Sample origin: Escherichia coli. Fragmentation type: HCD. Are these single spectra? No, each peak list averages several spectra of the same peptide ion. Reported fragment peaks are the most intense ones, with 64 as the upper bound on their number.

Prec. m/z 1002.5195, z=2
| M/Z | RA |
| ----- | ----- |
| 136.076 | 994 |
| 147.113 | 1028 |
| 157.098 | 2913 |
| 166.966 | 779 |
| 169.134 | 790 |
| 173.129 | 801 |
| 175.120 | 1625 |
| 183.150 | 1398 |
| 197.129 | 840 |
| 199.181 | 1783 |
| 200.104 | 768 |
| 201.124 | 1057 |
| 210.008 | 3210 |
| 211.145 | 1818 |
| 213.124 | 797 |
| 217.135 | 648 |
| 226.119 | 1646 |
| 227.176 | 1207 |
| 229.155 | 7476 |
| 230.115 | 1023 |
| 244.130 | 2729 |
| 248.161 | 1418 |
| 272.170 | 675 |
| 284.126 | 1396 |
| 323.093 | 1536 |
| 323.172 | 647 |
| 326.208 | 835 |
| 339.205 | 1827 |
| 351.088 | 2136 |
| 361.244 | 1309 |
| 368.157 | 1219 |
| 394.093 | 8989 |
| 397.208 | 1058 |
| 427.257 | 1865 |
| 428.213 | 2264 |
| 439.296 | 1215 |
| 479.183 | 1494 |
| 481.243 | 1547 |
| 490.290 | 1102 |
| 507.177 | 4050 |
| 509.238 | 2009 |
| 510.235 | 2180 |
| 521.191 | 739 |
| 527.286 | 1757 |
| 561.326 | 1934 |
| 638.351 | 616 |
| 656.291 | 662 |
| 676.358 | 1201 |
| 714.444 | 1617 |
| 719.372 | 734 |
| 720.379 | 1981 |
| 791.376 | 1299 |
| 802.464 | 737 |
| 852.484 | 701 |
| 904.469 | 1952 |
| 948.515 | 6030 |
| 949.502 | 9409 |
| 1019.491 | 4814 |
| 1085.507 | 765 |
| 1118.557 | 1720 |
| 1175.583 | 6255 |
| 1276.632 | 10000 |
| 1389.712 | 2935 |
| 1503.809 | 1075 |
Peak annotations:
m/z 147.113: y1+
m/z 248.161: y2+
m/z 361.244: y3+
m/z 490.290: y4+
m/z 561.326: y5+
m/z 676.358: y6+
m/z 791.376: y7+
m/z 904.469: y8+
m/z 1019.491: y9+
m/z 1118.557: y10+
m/z 1175.583: y11+
m/z 1276.632: y12+
m/z 1389.712: y13+
m/z 226.119: b3-NH3+
Best match: GKGVC(cam)LITGVDLDDAELTK
Estimated confidence: 99%
PTMs: carbamidomethylation on C5; Formula: C85H146N22O31S; Monoisotopic mass: 2003.0245 Da; Share of listed intensity explained: 29%; Protein: Uncharacterized protein YciH (yciH, P08245); Position in protein: 44-62; Order not fixed by the main ion series: G1-L6